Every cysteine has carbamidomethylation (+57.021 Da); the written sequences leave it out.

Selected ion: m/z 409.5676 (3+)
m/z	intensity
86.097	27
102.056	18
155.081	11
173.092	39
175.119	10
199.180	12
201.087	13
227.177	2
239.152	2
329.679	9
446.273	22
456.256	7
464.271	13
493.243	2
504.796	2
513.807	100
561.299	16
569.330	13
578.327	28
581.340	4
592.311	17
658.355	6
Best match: AEVRLPN(+0.98)GTIR, 0.99
Elemental formula: C52H91N17O17 | Monoisotopic mass: 1225.6779 Da | Precursor error: +2.5 ppm | Backbone bonds with an ion: 8 of 10 | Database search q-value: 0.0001 | From protein: Large ribosomal subunit protein bL9 (rplI, Q88DF1) | Residues: 112-122 | Species: Pseudomonas putida
Identified fragments:
513.807  y9++
173.092  a2+
578.327  y10++
86.097  imm. L/I
446.273  y4+
102.056  imm. E
561.299  y5+
464.271  y8++
201.087  b2+
175.119  y1+
329.679  y6++
456.256  b4+
658.355  y6+
504.796  y9-H2O++

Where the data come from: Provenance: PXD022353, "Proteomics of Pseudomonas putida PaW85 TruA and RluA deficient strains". The sample was prepared from Pseudomonas putida KT2440. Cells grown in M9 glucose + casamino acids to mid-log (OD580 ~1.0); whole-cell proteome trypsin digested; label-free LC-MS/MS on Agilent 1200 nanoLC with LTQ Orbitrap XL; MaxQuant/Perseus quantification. Recorded for this sample: strain: PaW85 (KT2440 isogenic); material: whole cells; genotype: wild type; medium: M9 glucose + casamino acids; time: mid-log phase. Proteolytic enzyme: trypsin. Tandem mass spectra were obtained on LTQ Orbitrap XL.